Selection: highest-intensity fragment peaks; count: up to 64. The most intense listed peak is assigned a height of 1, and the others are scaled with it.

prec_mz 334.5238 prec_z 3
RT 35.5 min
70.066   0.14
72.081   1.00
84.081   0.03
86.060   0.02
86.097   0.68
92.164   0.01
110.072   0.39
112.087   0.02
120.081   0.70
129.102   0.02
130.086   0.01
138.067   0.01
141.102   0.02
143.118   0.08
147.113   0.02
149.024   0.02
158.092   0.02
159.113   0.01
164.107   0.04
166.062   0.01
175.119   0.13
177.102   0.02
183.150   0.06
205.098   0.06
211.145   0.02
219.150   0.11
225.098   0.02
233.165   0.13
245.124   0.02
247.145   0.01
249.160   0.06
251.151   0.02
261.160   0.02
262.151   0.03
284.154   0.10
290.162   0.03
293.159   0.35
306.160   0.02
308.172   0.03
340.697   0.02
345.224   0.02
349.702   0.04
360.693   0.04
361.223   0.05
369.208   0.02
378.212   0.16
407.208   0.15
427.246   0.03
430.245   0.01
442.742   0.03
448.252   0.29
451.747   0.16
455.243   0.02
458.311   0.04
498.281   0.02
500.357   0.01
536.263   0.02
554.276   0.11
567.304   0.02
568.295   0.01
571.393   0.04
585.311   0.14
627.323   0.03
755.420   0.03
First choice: VFGLHSVSR
ID confidence: 99%
Modified residues: none
Elemental formula: C45H72N14O12
Monoisotopic mass: 1000.5454 Da
Precursor mass error: +4.1 ppm
Matched intensity: 78%
Bond coverage: 8 of 8
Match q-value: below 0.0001
From protein: Dihydropyrimidinase-related protein 1 (Crmp1, P97427)
Position in protein: 488-496
Species: Mus musculus
Neutral mass: 1000.550 Da
Order not shown by the fragments: none
Matched peaks:
  72.08 Imm-V
  86.10 Imm-L/I
  110.07 Imm-H
  112.09 Imm-R-NH3
  120.08 Imm-F
  158.09 y1-NH3
  175.12 y1
  177.10 int(FG-CO)
  205.10 int(FG)
  219.15 a2
  225.10 int(HS)
  245.12 y2-NH3
  247.15 b2
  251.15 int(LH)
  262.15 y2
  284.15 y5-H2O++
  293.16 y5++
  308.17 int(GLH)
  340.70 y6-H2O++
  349.70 y6++
  361.22 y3
  369.21 y7-H2O++
  378.21 y7++
  430.25 y4-H2O
  442.74 y8-H2O++
  448.25 y4
  451.75 y8++
  455.24 int(FGLH)
  567.30 y5-H2O
  585.31 y5
  755.42 y7

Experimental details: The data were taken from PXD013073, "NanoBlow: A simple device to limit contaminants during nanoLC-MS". This one is from Mus musculus. The study tests a simple gas-curtain device (NanoBlow) that keeps contaminant ions out of the mass spectrometer inlet during nanoLC-MS. A mouse brain tryptic digest was injected repeatedly at two peptide loads to follow contaminant build-up and peptide identifications over many injections. Conditions of this sample: material: brain tryptic digest; dose: 100 ng peptide injected. The protease here was trypsin. Which instrument and fragmentation? Q Exactive and HCD.